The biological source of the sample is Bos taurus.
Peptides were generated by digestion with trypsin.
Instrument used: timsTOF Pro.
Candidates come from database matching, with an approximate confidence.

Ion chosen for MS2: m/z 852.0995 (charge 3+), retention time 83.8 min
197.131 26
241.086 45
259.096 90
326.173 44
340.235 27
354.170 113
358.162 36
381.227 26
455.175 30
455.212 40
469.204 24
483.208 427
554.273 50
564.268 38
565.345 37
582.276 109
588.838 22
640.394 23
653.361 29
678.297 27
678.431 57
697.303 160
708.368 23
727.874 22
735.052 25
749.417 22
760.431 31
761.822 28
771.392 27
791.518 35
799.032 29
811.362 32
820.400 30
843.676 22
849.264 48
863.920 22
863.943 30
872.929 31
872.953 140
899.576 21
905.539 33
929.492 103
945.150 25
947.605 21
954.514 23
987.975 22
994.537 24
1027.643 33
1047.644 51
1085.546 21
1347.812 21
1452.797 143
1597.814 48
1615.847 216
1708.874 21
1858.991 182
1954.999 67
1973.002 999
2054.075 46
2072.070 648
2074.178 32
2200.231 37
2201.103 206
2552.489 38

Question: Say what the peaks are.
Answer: a2 (197.131), a3 (326.173), b3 (354.170), int. EEV (358.162), y3 (381.227), a4 (455.212), b4 (483.208), b5-H2O (564.268), y5 (565.345), b5 (582.276), y11(2+) (588.838), y12(2+) (653.361), y6 (678.431), b6 (697.303), y7 (791.518), y15-H2O(2+) (863.943), y15(2+) (872.953), y16(2+) (929.492), y10 (1047.644), y13 (1452.797), y14-H2O (1597.814), y14 (1615.847), y17-H2O (1954.999), y17 (1973.002), y18-H2O (2054.075), y18 (2072.070), y19 (2201.103)

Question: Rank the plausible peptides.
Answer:
- [Gln->pyro-Glu]-QLEEVDLEYFEEAANLLLAHPK	secure, 99%

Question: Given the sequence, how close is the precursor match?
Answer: +5.0 ppm, based on a calculated m/z of 852.0952.

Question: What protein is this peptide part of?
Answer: Bile acid-CoA:amino acid N-acyltransferase (LOC530653, F1MBX4), residues 266 to 287.

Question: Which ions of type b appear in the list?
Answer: b3, b4, b5 and b6.